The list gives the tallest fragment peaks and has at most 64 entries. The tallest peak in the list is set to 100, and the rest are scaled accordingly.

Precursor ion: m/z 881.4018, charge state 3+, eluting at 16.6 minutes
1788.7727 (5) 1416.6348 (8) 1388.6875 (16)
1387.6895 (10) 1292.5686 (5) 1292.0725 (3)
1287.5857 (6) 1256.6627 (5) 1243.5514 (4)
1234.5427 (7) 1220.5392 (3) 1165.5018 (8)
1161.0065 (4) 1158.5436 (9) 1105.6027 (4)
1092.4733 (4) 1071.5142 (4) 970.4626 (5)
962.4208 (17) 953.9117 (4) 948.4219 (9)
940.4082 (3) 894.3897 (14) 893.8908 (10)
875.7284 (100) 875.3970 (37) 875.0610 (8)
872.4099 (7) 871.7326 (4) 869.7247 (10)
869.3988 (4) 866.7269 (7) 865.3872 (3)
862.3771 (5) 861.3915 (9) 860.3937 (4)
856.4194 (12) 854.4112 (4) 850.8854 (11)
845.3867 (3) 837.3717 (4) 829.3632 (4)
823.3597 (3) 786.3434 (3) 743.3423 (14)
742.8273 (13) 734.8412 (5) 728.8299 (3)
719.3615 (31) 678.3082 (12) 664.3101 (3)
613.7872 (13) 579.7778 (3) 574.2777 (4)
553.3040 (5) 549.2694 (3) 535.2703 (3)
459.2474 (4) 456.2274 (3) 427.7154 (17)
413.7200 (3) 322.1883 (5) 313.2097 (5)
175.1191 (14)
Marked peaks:
175.1191  y1
322.1883  y2
459.2474  y3
719.3615  y5
856.4194  y6
970.4626  y7
1071.5142  y8
1158.5436  y9
579.7778  y9^2
1287.5857  y10
1416.6348  y11
1788.7727  y14
1165.5018  y21^2
1243.5514  y22^2
829.3632  y22^3
313.2097  b2
427.7154  b9^2
456.2274  b10^2
549.2694  b11^2
613.7872  b12^2
678.3082  b13^2
742.8273  b14^2
786.3434  b15^2
893.8908  b17^2
962.4208  b18^2
1092.4733  b20^2
1161.0065  b21^2
1234.5427  b22^2
953.9117  b18-NH3^2
875.3970  precursor-H2O^3
875.7284  precursor-NH3^3
894.3897  b17^2 iso1
Best hit: RRPGGGSGEGWEEESTNHPYHFR, probability 99%
Elemental formula: C113H160N38O37
Theoretical neutral mass: 2641.1807 Da
Mass error: +1.1 ppm
Backbone bonds with an ion: 15 of 22
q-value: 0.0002
Measured neutral mass: 2641.184 Da
Order not shown by the fragments: P3-E9, P19-Y20

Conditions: The sample was sourced from Arabidopsis thaliana. Freeze-dried seeds extracted in Tris/sucrose/KCl/MgCl2 buffer with cycloheximide and chloramphenicol; chloroform/methanol precipitation; tryptic digest; Oasis HLB SPE cleanup; nanoAcquity 2-D UPLC coupled to Q Exactive HF. Sample conditions: strain: Columbia-0; material: germinating seeds; genotype: wild type; extract: total protein, chloroform/methanol precipitation, tryptic digest. Digestion protease: trypsin. Instrument = Q Exactive HF; fragmentation = HCD.